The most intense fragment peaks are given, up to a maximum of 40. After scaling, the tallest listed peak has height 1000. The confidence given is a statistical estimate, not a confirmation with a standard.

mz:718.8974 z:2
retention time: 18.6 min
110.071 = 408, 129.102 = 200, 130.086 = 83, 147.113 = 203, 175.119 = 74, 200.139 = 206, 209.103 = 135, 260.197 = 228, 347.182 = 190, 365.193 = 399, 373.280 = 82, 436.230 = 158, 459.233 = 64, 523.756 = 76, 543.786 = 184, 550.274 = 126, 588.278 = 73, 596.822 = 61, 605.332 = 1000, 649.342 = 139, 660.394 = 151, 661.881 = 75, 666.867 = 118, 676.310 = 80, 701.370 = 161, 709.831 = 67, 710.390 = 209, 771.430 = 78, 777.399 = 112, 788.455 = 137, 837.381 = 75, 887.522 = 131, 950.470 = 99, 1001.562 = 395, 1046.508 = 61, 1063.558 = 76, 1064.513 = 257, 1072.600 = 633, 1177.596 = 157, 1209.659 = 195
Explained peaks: 110.071 imm. H; 129.102 y1-H2O; 130.086 y1-NH3; 147.113 y1; 200.139 a2; 209.103 int. HA; 260.197 y2; 347.182 b3-H2O; 365.193 b3; 373.280 y3; 436.230 b4; 459.233 b9-H2O 2+; 523.756 b10-H2O 2+; 550.274 b5; 596.822 y11-NH3 2+; 605.332 y11 2+; 649.342 b6; 660.394 y6; 661.881 y12 2+; 710.390 prec-NH3 2+; 771.430 y7-NH3; 777.399 b7; 788.455 y7; 887.522 y8; 1001.562 y9; 1046.508 b10-H2O; 1064.513 b10; 1072.600 y10; 1177.596 b11; 1209.659 y11
Possible sequences:
1. NLHANVQGTEILK [99%]
Molecular formula: C62H105N19O20; Monoisotopic mass: 1435.7783 Da; From protein: FeS assembly ATPase SufC (Amuc_0487, B2UNV5); Protein positions: 7-19; Protein's organism: Akkermansia muciniphila; Order not fixed by the main ion series: G8-E10

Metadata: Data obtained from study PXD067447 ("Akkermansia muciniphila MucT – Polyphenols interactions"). The material is from Akkermansia muciniphila ATCC BAA-835. Experimental condition: strain: MucT (ATCC BAA-835); material: cells; medium: basal medium; treatment: vehicle control; time: 21 h. The proteins were cleaved with trypsin. Instrument: Orbitrap Exploris 480, HCD.